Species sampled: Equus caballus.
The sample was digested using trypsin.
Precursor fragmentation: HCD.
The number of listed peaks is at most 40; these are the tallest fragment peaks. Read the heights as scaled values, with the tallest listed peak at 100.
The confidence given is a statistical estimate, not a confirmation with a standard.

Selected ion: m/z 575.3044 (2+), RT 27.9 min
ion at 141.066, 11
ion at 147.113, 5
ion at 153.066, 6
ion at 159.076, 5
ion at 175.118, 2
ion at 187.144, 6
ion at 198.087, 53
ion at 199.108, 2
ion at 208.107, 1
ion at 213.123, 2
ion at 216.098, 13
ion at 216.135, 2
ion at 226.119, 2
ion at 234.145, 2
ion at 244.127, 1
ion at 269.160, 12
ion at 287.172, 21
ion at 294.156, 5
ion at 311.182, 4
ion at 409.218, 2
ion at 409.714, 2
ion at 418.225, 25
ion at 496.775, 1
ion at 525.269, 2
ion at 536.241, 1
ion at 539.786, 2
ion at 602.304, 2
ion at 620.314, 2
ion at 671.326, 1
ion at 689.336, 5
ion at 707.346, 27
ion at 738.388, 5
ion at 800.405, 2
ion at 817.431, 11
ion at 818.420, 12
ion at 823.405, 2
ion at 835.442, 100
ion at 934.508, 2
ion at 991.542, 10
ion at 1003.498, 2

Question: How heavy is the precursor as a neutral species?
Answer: Using (m/z − 1.00728) × 2, the mass is 1148.594 Da.

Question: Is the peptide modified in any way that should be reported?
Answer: No, nothing to report.

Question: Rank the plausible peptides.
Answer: ASGVPGRFSGSK (very strong, 99%)

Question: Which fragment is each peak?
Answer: 835.442: y8; 198.087: b3-18; 418.225: y8^2; 216.098: b3; 818.420: y8-17; 141.066: b2-18; 817.431: y8-18; 991.542: y10; 147.113: y1; 159.076: b2; 738.388: y7; 311.182: internal-PGR; 226.119: internal-SGV-18; 602.304: internal-PGRFSG; 409.714: y8-17^2; 216.135: y2-18; 525.269: y5; 409.218: y8-18^2; 234.145: y2; 934.508: y9; 1003.498: b11; 539.786: y11^2; 244.127: internal-SGV

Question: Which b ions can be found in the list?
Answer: b2, b3 and b11.

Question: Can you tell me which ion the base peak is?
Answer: For m/z 835.442, the assignment is y8: the last 8 residues (PGRFSGSK), charge 1+.